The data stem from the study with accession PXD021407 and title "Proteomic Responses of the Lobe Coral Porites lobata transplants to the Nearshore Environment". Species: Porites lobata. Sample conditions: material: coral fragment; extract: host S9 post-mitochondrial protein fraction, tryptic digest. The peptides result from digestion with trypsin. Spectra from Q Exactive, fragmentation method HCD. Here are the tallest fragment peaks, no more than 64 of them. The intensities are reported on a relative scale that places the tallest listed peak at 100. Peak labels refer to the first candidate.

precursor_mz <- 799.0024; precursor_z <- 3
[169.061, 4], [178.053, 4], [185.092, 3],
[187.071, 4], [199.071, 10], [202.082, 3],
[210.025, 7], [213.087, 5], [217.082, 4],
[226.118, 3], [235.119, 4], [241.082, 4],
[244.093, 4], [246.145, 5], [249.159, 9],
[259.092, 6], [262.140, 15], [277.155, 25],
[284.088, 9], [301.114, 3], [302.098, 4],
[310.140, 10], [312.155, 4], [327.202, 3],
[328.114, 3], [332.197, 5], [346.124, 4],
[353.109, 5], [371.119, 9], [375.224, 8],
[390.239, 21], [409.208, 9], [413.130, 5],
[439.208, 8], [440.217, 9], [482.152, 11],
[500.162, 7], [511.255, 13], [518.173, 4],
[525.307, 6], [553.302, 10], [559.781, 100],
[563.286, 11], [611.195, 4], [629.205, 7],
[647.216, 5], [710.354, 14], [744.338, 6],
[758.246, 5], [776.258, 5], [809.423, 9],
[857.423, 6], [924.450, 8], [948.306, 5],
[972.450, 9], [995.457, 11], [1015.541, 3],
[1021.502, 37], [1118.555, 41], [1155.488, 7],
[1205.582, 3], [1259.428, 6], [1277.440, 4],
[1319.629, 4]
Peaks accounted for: b2-H2O = 169.061, internal SP = 185.092, b2 = 187.071, internal SE-H2O = 199.071, internal GGS = 202.082, internal PD = 213.087, internal SE = 217.082, internal EE-H2O = 241.082, internal DQ = 244.093, internal EE = 259.092, y2 = 262.140, b3-H2O = 284.088, internal GDQ = 301.114, b3 = 302.098, internal PPD = 310.140, internal PDV = 312.155, internal SEE-H2O = 328.114, internal SEE = 346.124, b4-H2O = 371.119, y3 = 375.224, internal PPDV = 409.208, b5-H2O = 500.162, y9^2 = 511.255, b5 = 518.173, y10^2 = 559.781, y5 = 563.286, b6-H2O = 629.205, b6 = 647.216, y6 = 710.354, b7-H2O = 758.246, b7 = 776.258, y7 = 809.423, y8 = 924.450, b9 = 948.306, y9 = 1021.502, y10 = 1118.555, y11 = 1205.582, b13-H2O = 1259.428, b13 = 1277.440, y13 = 1319.629
Top hit: EGDSEEEGDQGGSPPDVFGMIDK
Est. probability: 0.99
Elemental formula: C98H147N25O43S | Theoretical neutral mass: 2393.9805 Da | Bond coverage: 16 of 22 | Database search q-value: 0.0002 | Taxon: Porites lobata | Observed mass: 2393.985 Da | Stretches of unproven order: E1-G2, S4-E5, G8-D9, G19-M20, D22-K23